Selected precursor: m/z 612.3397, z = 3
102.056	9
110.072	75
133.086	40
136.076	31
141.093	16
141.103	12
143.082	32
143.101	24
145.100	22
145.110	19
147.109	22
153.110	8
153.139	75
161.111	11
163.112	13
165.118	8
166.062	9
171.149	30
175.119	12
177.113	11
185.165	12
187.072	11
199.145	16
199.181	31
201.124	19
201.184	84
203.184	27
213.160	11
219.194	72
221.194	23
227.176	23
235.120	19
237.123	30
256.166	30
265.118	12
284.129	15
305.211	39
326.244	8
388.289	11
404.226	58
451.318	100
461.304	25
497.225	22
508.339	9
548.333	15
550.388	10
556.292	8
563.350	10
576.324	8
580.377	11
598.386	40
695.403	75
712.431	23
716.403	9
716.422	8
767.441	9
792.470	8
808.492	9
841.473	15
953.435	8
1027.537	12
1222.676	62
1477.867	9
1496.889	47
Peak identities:
- imm(E), 102.056
- tag ion, 305.211
- y1, 451.318
- b2-NH3, 563.350
- b2, 580.377
- y2, 598.386
- b3, 695.403
- y3, 712.431
- b4, 808.492
- y4, 841.473
- y6, 1027.537
Proposed peptides:
1. FK[iTRAQ8plex]DLGEENFK[iTRAQ8plex] (99%)
Modified residues: an iTRAQ 8-plex tag on K2 and an iTRAQ 8-plex tag on K10 | Elemental formula: C70[13C]14H131N19[15N]2O24 | Precursor error: -6.2 ppm | Explained intensity: 22% | Measured neutral mass: 1833.997 Da | Order taken from the database: F1-K2, G5-E6

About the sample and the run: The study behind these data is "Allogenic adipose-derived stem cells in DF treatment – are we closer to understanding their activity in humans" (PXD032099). Sample origin: Homo sapiens. Recorded for this sample: material: wound scraping; clinical group: neuropathic diabetic foot ulcer. Protease for the digest: trypsin. The mass spectrometer used for acquisition was Q Exactive. Where isotope peaks gave a fragment's charge, it was converted to its singly charged m/z.